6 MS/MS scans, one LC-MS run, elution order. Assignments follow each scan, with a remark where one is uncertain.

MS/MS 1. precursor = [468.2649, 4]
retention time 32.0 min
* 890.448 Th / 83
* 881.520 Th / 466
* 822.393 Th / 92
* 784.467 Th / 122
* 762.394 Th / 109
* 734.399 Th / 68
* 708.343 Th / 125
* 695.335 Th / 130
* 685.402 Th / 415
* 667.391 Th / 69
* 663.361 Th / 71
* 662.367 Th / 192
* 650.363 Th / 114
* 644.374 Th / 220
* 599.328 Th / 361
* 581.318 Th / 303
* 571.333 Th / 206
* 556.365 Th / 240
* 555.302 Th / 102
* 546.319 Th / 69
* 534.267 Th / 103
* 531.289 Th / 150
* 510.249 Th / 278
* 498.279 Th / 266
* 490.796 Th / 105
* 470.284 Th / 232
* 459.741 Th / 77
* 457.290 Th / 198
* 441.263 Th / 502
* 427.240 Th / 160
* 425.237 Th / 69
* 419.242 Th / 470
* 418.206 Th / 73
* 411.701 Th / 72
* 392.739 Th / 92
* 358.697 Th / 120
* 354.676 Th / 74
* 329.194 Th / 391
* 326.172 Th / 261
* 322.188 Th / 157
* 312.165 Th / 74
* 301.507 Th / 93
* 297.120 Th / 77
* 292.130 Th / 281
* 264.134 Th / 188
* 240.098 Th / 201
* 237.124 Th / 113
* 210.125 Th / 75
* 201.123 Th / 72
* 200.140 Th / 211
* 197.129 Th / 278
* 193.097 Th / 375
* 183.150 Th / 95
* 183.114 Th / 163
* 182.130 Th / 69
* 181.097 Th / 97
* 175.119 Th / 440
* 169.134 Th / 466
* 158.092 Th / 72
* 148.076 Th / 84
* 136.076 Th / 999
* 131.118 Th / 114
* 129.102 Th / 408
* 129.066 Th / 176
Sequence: (+57.02)-RVGGATYQVPVEVKPGR [70%]
Ion assignments:
* 890.448 Th / 83 b8
* 881.520 Th / 466 y8
* 822.393 Th / 92 ?
* 784.467 Th / 122 y7
* 762.394 Th / 109 b7
* 734.399 Th / 68 a7
* 708.343 Th / 125 ?
* 695.335 Th / 130 ?
* 685.402 Th / 415 y6
* 667.391 Th / 69 y6-H2O
* 663.361 Th / 71 ?
* 662.367 Th / 192 ?
* 650.363 Th / 114 ?
* 644.374 Th / 220 ?
* 599.328 Th / 361 b6
* 581.318 Th / 303 b6-H2O
* 571.333 Th / 206 a6
* 556.365 Th / 240 y5
* 555.302 Th / 102 ?
* 546.319 Th / 69 y10-NH3++
* 534.267 Th / 103 ?
* 531.289 Th / 150 ?
* 510.249 Th / 278 ?
* 498.279 Th / 266 b5
* 490.796 Th / 105 y9++
* 470.284 Th / 232 a5
* 459.741 Th / 77 ?
* 457.290 Th / 198 y4
* 441.263 Th / 502 y8++
* 427.240 Th / 160 b4
* 425.237 Th / 69 internal VPVE
* 419.242 Th / 470 ?
* 418.206 Th / 73 ?
* 411.701 Th / 72 ?
* 392.739 Th / 92 y7++
* 358.697 Th / 120 ?
* 354.676 Th / 74 ?
* 329.194 Th / 391 y3
* 326.172 Th / 261 internal PVE
* 322.188 Th / 157 ?
* 312.165 Th / 74 y3-NH3
* 301.507 Th / 93 ?
* 297.120 Th / 77 ?
* 292.130 Th / 281 internal YQ
* 264.134 Th / 188 internal YQ-CO
* 240.098 Th / 201 ?
* 237.124 Th / 113 ?
* 210.125 Th / 75 ?
* 201.123 Th / 72 ?
* 200.140 Th / 211 ?
* 197.129 Th / 278 internal VP
* 193.097 Th / 375 ?
* 183.150 Th / 95 ?
* 183.114 Th / 163 ?
* 182.130 Th / 69 ?
* 181.097 Th / 97 ?
* 175.119 Th / 440 y1
* 169.134 Th / 466 internal VP-CO
* 158.092 Th / 72 y1-NH3
* 148.076 Th / 84 ?
* 136.076 Th / 999 imm Y
* 131.118 Th / 114 ?
* 129.102 Th / 408 ?
* 129.066 Th / 176 internal GA

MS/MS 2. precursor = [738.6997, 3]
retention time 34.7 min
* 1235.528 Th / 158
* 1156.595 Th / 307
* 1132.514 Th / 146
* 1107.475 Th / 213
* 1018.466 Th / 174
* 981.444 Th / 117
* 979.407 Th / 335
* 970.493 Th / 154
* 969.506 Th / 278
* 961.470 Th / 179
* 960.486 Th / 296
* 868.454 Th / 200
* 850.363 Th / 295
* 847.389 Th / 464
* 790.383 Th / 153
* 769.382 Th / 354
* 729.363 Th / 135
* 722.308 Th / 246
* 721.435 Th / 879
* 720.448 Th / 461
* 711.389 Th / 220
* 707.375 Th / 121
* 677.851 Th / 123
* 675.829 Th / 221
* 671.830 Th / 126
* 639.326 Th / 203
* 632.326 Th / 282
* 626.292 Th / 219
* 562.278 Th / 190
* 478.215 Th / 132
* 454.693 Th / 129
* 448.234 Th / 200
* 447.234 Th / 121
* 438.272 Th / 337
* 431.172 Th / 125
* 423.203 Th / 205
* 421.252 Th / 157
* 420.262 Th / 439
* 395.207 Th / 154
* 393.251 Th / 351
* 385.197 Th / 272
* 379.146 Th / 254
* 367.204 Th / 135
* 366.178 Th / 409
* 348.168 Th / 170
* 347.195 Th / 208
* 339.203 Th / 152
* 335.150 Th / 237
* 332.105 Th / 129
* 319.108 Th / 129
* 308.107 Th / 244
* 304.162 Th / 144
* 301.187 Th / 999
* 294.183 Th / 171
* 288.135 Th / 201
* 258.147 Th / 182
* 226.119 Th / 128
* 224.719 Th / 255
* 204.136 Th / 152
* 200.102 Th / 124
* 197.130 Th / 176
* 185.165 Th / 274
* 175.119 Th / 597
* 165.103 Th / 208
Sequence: MGN(+0.98)ERVTTQNLTVHAVDAEK [50%]; alternatively MGNERVTTQ(+0.98)NLTVHAVDAEK [20%]; alternatively MGNERVTTQN(+0.98)LTVHAVDAEK [5%]
Ion assignments, taking the likeliest candidate:
* 1235.528 Th / 158 ?
* 1156.595 Th / 307 ?
* 1132.514 Th / 146 b10
* 1107.475 Th / 213 ?
* 1018.466 Th / 174 b9
* 981.444 Th / 117 ?
* 979.407 Th / 335 ?
* 970.493 Th / 154 ?
* 969.506 Th / 278 y9
* 961.470 Th / 179 b18-NH3++
* 960.486 Th / 296 ?
* 868.454 Th / 200 y8
* 850.363 Th / 295 ?
* 847.389 Th / 464 ?
* 790.383 Th / 153 ?
* 769.382 Th / 354 y7
* 729.363 Th / 135 ?
* 722.308 Th / 246 ?
* 721.435 Th / 879 ?
* 720.448 Th / 461 ?
* 711.389 Th / 220 ?
* 707.375 Th / 121 ?
* 677.851 Th / 123 ?
* 675.829 Th / 221 ?
* 671.830 Th / 126 ?
* 639.326 Th / 203 ?
* 632.326 Th / 282 y6
* 626.292 Th / 219 ?
* 562.278 Th / 190 ?
* 478.215 Th / 132 ?
* 454.693 Th / 129 ?
* 448.234 Th / 200 ?
* 447.234 Th / 121 ?
* 438.272 Th / 337 ?
* 431.172 Th / 125 ?
* 423.203 Th / 205 ?
* 421.252 Th / 157 ?
* 420.262 Th / 439 ?
* 395.207 Th / 154 ?
* 393.251 Th / 351 ?
* 385.197 Th / 272 y7++
* 379.146 Th / 254 ?
* 367.204 Th / 135 ?
* 366.178 Th / 409 ?
* 348.168 Th / 170 ?
* 347.195 Th / 208 y3
* 339.203 Th / 152 ?
* 335.150 Th / 237 ?
* 332.105 Th / 129 ?
* 319.108 Th / 129 ?
* 308.107 Th / 244 ?
* 304.162 Th / 144 ?
* 301.187 Th / 999 ?
* 294.183 Th / 171 ?
* 288.135 Th / 201 ?
* 258.147 Th / 182 y2-H2O
* 226.119 Th / 128 ?
* 224.719 Th / 255 ?
* 204.136 Th / 152 ?
* 200.102 Th / 124 ?
* 197.130 Th / 176 ?
* 185.165 Th / 274 ?
* 175.119 Th / 597 ?
* 165.103 Th / 208 ?

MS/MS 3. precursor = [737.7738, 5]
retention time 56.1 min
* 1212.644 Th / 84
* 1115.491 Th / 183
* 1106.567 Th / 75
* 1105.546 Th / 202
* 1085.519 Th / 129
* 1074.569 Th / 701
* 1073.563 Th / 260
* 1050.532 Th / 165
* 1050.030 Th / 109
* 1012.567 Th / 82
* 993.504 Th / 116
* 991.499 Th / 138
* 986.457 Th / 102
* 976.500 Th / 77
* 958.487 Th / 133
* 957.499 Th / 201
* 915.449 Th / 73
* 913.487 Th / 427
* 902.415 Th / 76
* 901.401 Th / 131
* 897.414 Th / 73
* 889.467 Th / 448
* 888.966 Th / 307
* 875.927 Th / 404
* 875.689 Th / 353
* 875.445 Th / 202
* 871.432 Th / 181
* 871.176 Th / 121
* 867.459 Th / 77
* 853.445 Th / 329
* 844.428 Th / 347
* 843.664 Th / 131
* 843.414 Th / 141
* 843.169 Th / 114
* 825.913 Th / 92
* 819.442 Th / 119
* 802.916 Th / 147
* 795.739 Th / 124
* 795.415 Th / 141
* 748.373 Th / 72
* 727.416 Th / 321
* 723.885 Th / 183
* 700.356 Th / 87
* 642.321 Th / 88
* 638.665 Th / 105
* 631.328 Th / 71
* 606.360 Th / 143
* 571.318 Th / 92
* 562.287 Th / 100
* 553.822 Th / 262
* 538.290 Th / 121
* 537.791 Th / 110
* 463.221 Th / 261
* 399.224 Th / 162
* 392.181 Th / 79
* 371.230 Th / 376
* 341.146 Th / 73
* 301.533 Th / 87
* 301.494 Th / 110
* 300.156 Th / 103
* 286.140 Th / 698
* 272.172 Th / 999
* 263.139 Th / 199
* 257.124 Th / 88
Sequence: ALEAGRIDGSDVDWVNAHATGTPAGDLAEFTTLRR selected as M+2 [90%]
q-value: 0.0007
Ion assignments:
* 1212.644 Th / 84 ?
* 1115.491 Th / 183 ?
* 1106.567 Th / 75 ?
* 1105.546 Th / 202 ?
* 1085.519 Th / 129 b11
* 1074.569 Th / 701 ?
* 1073.563 Th / 260 ?
* 1050.532 Th / 165 y20++ isotope
* 1050.030 Th / 109 y20++
* 1012.567 Th / 82 ?
* 993.504 Th / 116 ?
* 991.499 Th / 138 ?
* 986.457 Th / 102 ?
* 976.500 Th / 77 ?
* 958.487 Th / 133 ?
* 957.499 Th / 201 y18++
* 915.449 Th / 73 ?
* 913.487 Th / 427 ?
* 902.415 Th / 76 ?
* 901.401 Th / 131 ?
* 897.414 Th / 73 ?
* 889.467 Th / 448 y17++ isotope
* 888.966 Th / 307 y17++
* 875.927 Th / 404 ?
* 875.689 Th / 353 ?
* 875.445 Th / 202 ?
* 871.432 Th / 181 ?
* 871.176 Th / 121 ?
* 867.459 Th / 77 ?
* 853.445 Th / 329 y16++
* 844.428 Th / 347 y16-H2O++
* 843.664 Th / 131 ?
* 843.414 Th / 141 ?
* 843.169 Th / 114 ?
* 825.913 Th / 92 ?
* 819.442 Th / 119 ?
* 802.916 Th / 147 y15++
* 795.739 Th / 124 ?
* 795.415 Th / 141 y22+++
* 748.373 Th / 72 ?
* 727.416 Th / 321 ?
* 723.885 Th / 183 y13++
* 700.356 Th / 87 y20+++
* 642.321 Th / 88 ?
* 638.665 Th / 105 y18+++
* 631.328 Th / 71 y11-NH3++
* 606.360 Th / 143 ?
* 571.318 Th / 92 ?
* 562.287 Th / 100 ?
* 553.822 Th / 262 y9++
* 538.290 Th / 121 ?
* 537.791 Th / 110 ?
* 463.221 Th / 261 ?
* 399.224 Th / 162 ?
* 392.181 Th / 79 ?
* 371.230 Th / 376 ?
* 341.146 Th / 73 internal PAGD
* 301.533 Th / 87 ?
* 301.494 Th / 110 ?
* 300.156 Th / 103 internal DLA
* 286.140 Th / 698 internal IDG
* 272.172 Th / 999 ?
* 263.139 Th / 199 ?
* 257.124 Th / 88 ?

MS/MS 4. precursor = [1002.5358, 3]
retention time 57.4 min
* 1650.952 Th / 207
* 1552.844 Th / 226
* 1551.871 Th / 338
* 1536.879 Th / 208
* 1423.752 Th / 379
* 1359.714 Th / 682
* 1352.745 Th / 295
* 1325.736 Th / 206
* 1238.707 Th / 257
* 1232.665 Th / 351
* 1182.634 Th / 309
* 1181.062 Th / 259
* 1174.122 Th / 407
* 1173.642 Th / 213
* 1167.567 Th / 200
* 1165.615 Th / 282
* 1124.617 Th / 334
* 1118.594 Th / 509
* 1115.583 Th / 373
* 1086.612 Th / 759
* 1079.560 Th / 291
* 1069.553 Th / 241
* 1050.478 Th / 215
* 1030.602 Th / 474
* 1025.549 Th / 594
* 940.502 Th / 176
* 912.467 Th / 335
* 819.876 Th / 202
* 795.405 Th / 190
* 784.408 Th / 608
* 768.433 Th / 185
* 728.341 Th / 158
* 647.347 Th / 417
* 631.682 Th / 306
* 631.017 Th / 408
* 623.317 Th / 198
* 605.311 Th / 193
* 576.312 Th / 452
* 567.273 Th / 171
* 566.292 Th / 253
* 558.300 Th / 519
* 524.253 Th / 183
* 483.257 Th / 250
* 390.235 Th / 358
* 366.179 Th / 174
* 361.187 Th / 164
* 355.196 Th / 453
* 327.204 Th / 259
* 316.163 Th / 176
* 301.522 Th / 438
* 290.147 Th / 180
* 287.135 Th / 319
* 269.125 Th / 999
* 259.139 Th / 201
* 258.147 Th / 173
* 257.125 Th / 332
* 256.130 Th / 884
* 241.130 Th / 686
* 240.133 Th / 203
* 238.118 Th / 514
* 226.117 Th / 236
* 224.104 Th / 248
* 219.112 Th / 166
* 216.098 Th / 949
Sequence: GGTAPSAVQTQLNEVKADLVIQHAWATAK selected as M+1 [98%]
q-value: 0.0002
Ion assignments:
* 1650.952 Th / 207 y15
* 1552.844 Th / 226 ?
* 1551.871 Th / 338 y14
* 1536.879 Th / 208 ?
* 1423.752 Th / 379 y13
* 1359.714 Th / 682 y25++
* 1352.745 Th / 295 y12
* 1325.736 Th / 206 ?
* 1238.707 Th / 257 ?
* 1232.665 Th / 351 ?
* 1182.634 Th / 309 y21++
* 1181.062 Th / 259 ?
* 1174.122 Th / 407 y21-NH3++
* 1173.642 Th / 213 y21-H2O++
* 1167.567 Th / 200 ?
* 1165.615 Th / 282 ?
* 1124.617 Th / 334 y10
* 1118.594 Th / 509 y20++
* 1115.583 Th / 373 ?
* 1086.612 Th / 759 ?
* 1079.560 Th / 291 ?
* 1069.553 Th / 241 ?
* 1050.478 Th / 215 ?
* 1030.602 Th / 474 ?
* 1025.549 Th / 594 y9
* 940.502 Th / 176 ?
* 912.467 Th / 335 y8
* 819.876 Th / 202 ?
* 795.405 Th / 190 ?
* 784.408 Th / 608 y7
* 768.433 Th / 185 ?
* 728.341 Th / 158 ?
* 647.347 Th / 417 y6
* 631.682 Th / 306 ?
* 631.017 Th / 408 ?
* 623.317 Th / 198 b8-H2O
* 605.311 Th / 193 ?
* 576.312 Th / 452 y5
* 567.273 Th / 171 ?
* 566.292 Th / 253 ?
* 558.300 Th / 519 y5-H2O
* 524.253 Th / 183 b7-H2O
* 483.257 Th / 250 internal PSAVQ
* 390.235 Th / 358 y4
* 366.179 Th / 174 b5-H2O
* 361.187 Th / 164 ?
* 355.196 Th / 453 internal PSAV
* 327.204 Th / 259 ?
* 316.163 Th / 176 ?
* 301.522 Th / 438 ?
* 290.147 Th / 180 ?
* 287.135 Th / 319 b4
* 269.125 Th / 999 b4-H2O
* 259.139 Th / 201 a4
* 258.147 Th / 173 internal SAV
* 257.125 Th / 332 ?
* 256.130 Th / 884 internal APS
* 241.130 Th / 686 ?
* 240.133 Th / 203 internal SAV-H2O
* 238.118 Th / 514 internal APS-H2O
* 226.117 Th / 236 ?
* 224.104 Th / 248 ?
* 219.112 Th / 166 ?
* 216.098 Th / 949 b3

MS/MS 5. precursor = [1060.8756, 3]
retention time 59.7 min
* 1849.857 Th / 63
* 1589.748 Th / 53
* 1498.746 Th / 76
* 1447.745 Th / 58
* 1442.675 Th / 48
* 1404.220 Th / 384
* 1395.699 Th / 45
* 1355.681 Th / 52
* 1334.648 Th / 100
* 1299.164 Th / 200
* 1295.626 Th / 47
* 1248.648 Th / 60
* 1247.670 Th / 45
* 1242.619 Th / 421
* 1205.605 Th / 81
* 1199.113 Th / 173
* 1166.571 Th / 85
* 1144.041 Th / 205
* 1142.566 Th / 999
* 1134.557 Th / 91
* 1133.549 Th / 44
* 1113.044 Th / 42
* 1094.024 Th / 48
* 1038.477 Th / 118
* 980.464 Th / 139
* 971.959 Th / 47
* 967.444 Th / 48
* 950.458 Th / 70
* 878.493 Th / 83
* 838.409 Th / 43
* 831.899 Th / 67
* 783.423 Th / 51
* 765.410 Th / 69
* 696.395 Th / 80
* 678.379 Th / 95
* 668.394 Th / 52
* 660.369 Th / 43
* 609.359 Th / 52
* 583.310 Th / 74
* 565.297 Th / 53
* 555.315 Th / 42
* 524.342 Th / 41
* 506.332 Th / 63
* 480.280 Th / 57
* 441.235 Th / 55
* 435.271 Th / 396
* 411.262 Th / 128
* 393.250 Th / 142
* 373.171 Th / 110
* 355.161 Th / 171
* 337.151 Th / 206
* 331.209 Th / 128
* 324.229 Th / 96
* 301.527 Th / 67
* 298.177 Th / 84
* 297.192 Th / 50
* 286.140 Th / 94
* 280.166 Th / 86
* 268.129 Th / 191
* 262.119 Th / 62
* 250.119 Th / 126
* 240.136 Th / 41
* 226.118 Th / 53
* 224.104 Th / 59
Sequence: SPTSPLLSLPGAVPAEGRDEGVAAHYGDLFR selected as M+1 [90%]
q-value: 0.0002
Ion assignments:
* 1849.857 Th / 63 ?
* 1589.748 Th / 53 ?
* 1498.746 Th / 76 ?
* 1447.745 Th / 58 y28++
* 1442.675 Th / 48 ?
* 1404.220 Th / 384 y27++
* 1395.699 Th / 45 y27-NH3++
* 1355.681 Th / 52 y26++
* 1334.648 Th / 100 y12
* 1299.164 Th / 200 y25++
* 1295.626 Th / 47 ?
* 1248.648 Th / 60 ?
* 1247.670 Th / 45 ?
* 1242.619 Th / 421 y24++
* 1205.605 Th / 81 y11
* 1199.113 Th / 173 y23++
* 1166.571 Th / 85 ?
* 1144.041 Th / 205 ?
* 1142.566 Th / 999 y22++
* 1134.557 Th / 91 ?
* 1133.549 Th / 44 y22-H2O++
* 1113.044 Th / 42 ?
* 1094.024 Th / 48 y21++
* 1038.477 Th / 118 ?
* 980.464 Th / 139 y18++
* 971.959 Th / 47 y18-NH3++
* 967.444 Th / 48 ?
* 950.458 Th / 70 ?
* 878.493 Th / 83 b9-H2O
* 838.409 Th / 43 ?
* 831.899 Th / 67 y15++
* 783.423 Th / 51 b8
* 765.410 Th / 69 b8-H2O
* 696.395 Th / 80 b7
* 678.379 Th / 95 b7-H2O
* 668.394 Th / 52 a7
* 660.369 Th / 43 ?
* 609.359 Th / 52 internal PTSPLL
* 583.310 Th / 74 b6
* 565.297 Th / 53 b6-H2O
* 555.315 Th / 42 a6
* 524.342 Th / 41 internal PLLSL
* 506.332 Th / 63 ?
* 480.280 Th / 57 ?
* 441.235 Th / 55 ?
* 435.271 Th / 396 y3
* 411.262 Th / 128 internal SPLL
* 393.250 Th / 142 ?
* 373.171 Th / 110 b4
* 355.161 Th / 171 b4-H2O
* 337.151 Th / 206 ?
* 331.209 Th / 128 ?
* 324.229 Th / 96 internal PLL
* 301.527 Th / 67 ?
* 298.177 Th / 84 internal SPL
* 297.192 Th / 50 ?
* 286.140 Th / 94 b3
* 280.166 Th / 86 internal SPL-H2O
* 268.129 Th / 191 b3-H2O
* 262.119 Th / 62 ?
* 250.119 Th / 126 ?
* 240.136 Th / 41 ?
* 226.118 Th / 53 internal PGA
* 224.104 Th / 59 ?

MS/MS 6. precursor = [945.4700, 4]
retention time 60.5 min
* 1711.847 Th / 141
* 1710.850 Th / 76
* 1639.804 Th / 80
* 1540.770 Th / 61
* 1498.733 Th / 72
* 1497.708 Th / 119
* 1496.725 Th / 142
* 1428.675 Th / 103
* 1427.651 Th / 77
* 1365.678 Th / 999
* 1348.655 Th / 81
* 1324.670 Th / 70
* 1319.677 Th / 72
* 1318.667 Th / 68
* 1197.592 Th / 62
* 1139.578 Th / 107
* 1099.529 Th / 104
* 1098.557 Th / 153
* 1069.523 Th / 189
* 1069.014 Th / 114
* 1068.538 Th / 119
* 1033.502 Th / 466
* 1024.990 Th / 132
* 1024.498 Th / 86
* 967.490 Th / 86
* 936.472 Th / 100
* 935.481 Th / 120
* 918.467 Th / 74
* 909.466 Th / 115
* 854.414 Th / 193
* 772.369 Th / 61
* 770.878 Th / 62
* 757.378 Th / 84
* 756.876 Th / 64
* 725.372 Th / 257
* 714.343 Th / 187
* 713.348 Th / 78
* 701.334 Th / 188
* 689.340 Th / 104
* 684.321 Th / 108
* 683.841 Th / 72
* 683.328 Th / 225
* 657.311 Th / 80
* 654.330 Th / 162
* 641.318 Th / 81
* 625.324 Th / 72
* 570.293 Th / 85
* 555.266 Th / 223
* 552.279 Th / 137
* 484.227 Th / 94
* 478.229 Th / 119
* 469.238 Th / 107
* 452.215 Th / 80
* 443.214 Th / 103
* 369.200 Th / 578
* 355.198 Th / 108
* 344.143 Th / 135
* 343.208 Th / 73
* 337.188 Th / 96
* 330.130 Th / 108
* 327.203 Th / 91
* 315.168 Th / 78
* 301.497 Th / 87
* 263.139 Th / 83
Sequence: DKAYKDTLYVDDLVAPGTVNTMPEATLEAVADHGR selected as M+3 [98%]
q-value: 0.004
Ion assignments:
* 1711.847 Th / 141 b15 isotope
* 1710.850 Th / 76 b15
* 1639.804 Th / 80 b14
* 1540.770 Th / 61 b13
* 1498.733 Th / 72 ?
* 1497.708 Th / 119 ?
* 1496.725 Th / 142 y14
* 1428.675 Th / 103 ?
* 1427.651 Th / 77 b12
* 1365.678 Th / 999 y13
* 1348.655 Th / 81 y13-NH3
* 1324.670 Th / 70 ?
* 1319.677 Th / 72 ?
* 1318.667 Th / 68 ?
* 1197.592 Th / 62 b10
* 1139.578 Th / 107 y11
* 1099.529 Th / 104 ?
* 1098.557 Th / 153 b9
* 1069.523 Th / 189 y21++ isotope
* 1069.014 Th / 114 y21++
* 1068.538 Th / 119 y10
* 1033.502 Th / 466 y20++
* 1024.990 Th / 132 y20-NH3++
* 1024.498 Th / 86 b19-NH3++
* 967.490 Th / 86 y9
* 936.472 Th / 100 ?
* 935.481 Th / 120 b8
* 918.467 Th / 74 b8-NH3
* 909.466 Th / 115 ?
* 854.414 Th / 193 y8
* 772.369 Th / 61 ?
* 770.878 Th / 62 b13++
* 757.378 Th / 84 ?
* 756.876 Th / 64 ?
* 725.372 Th / 257 y7
* 714.343 Th / 187 b12++
* 713.348 Th / 78 ?
* 701.334 Th / 188 ?
* 689.340 Th / 104 y20+++
* 684.321 Th / 108 ?
* 683.841 Th / 72 ?
* 683.328 Th / 225 ?
* 657.311 Th / 80 ?
* 654.330 Th / 162 y6
* 641.318 Th / 81 internal PEATLE
* 625.324 Th / 72 ?
* 570.293 Th / 85 y11++
* 555.266 Th / 223 y5
* 552.279 Th / 137 ?
* 484.227 Th / 94 y4
* 478.229 Th / 119 b4
* 469.238 Th / 107 internal PGTVN
* 452.215 Th / 80 ?
* 443.214 Th / 103 internal VDDL
* 369.200 Th / 578 y3
* 355.198 Th / 108 internal PGTV
* 344.143 Th / 135 internal DDL
* 343.208 Th / 73 ?
* 337.188 Th / 96 ?
* 330.130 Th / 108 internal VDD
* 327.203 Th / 91 ?
* 315.168 Th / 78 b3
* 301.497 Th / 87 ?
* 263.139 Th / 83 internal YV

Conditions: Sample species: Streptomyces peucetius subsp. caesius. The industrial Streptomyces peucetius strain G001 was engineered with aclarubicin and rhodomycin pathway genes and a dnrS deletion to produce N,N-dimethylated anthracyclines. Label-free quantitative proteomics of the engineered strain MAG304, grown in E1 medium and harvested after 2, 3 or 4 days, was used to check whether the P450 DoxA is abundant enough. The enzyme used for digestion was trypsin. Acquisition: HCD on Q Exactive HF.